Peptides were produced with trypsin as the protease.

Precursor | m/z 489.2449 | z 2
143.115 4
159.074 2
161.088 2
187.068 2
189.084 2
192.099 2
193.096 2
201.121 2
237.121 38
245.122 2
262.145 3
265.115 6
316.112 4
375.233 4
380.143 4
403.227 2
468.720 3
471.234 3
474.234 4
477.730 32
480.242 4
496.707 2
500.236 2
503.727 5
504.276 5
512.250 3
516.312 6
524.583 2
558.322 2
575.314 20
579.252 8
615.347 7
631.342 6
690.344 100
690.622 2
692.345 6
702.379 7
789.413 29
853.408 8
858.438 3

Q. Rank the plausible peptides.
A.
#1 STSADIEVR [very likely, 90%]

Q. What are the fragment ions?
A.
189.084 b2
403.227 y3
480.242 precursor-H2O(2+)
516.312 y4
631.342 y5
702.379 y6
789.413 y7

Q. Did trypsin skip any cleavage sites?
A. The peptide contains none.

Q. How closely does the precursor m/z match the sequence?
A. Computed m/z 489.2485, giving -7.5 ppm error.